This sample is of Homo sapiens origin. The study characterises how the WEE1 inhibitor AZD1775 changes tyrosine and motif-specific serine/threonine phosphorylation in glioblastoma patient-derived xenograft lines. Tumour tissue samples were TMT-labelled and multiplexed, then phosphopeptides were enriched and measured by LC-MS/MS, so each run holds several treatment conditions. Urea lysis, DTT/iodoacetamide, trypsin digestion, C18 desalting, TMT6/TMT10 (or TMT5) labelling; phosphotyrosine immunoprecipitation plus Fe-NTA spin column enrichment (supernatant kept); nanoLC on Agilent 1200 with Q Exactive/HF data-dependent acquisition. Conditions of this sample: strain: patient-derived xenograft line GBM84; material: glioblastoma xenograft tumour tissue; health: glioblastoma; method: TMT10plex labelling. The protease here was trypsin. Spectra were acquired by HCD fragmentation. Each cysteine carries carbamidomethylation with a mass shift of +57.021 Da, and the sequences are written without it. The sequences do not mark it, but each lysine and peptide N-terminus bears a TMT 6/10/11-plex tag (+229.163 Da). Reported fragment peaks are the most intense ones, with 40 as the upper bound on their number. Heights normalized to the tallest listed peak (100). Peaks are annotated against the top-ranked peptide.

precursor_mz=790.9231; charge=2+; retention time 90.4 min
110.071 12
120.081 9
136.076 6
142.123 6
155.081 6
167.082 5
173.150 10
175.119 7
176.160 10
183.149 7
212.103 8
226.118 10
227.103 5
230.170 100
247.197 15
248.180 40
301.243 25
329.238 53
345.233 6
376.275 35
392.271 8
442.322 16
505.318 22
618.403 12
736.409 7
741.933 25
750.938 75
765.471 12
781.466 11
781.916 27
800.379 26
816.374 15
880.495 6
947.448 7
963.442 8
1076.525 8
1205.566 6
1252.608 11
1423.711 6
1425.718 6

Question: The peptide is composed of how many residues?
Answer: Residues: 9.

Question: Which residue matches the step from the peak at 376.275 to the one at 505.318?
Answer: Between the peaks lies a gap of 129.043, matching glutamate (E), for which the residue mass is 129.043.

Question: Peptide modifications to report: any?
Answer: Yes, it is modified: oxidation on M4 and oxidation on M5.

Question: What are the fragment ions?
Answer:
230.170  tag ion
301.243  a(1)
329.238  b(1)
376.275  y(1)
442.322  b(2)
505.318  y(2)
781.916  parent-H2O^2
1076.525  b(7)
1205.566  b(8)
1252.608  y(8)

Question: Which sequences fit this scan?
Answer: VLNM[Oxidation]M[Oxidation]PEEK
Estimated confidence: strong, 95%